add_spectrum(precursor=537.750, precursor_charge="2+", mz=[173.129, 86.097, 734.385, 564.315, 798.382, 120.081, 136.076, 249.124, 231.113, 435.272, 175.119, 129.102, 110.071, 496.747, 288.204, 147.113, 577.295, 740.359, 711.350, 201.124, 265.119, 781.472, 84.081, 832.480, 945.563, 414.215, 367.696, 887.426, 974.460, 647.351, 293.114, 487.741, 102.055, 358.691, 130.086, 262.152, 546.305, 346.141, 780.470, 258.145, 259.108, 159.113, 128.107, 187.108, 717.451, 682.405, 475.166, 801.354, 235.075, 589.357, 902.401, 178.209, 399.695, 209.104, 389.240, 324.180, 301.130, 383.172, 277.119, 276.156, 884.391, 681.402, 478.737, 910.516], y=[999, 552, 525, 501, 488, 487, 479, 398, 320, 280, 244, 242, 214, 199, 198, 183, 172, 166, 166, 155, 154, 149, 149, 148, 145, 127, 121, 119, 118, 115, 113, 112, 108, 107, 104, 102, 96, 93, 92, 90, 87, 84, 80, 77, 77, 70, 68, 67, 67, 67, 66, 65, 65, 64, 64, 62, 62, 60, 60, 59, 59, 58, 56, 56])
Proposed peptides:
- EFSM(+15.99)EFLR (very strong)
Formula: C48H71N11O15S; Calculated mass: 1073.4852 Da; Cleavages seen: 6 of 7; Order not fixed by the main ion series: E1-F2
Peaks accounted for:
175.119 → y_1
288.204 → y_2
435.272 → y_3
564.315 → y_4
711.350 → y_5
798.382 → y_6
399.695 → y_6 2+
277.119 → b_2
546.305 → y_4-H2O
647.351 → y_5-CH4SO
734.385 → y_6-CH4SO
367.696 → y_6-CH4SO 2+
259.108 → b_2-H2O
346.141 → b_3-H2O
102.055 → a_1
249.124 → a_2
86.097 → imm. L/I
120.081 → imm. F

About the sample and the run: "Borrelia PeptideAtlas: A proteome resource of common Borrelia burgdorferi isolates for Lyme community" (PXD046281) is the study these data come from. Sample source (organism): Borreliella burgdorferi. Sample details: run type: fraction series; strain: B31-5A4; extract: total proteome, high pH reversed-phase fractionation; fraction: fraction 3.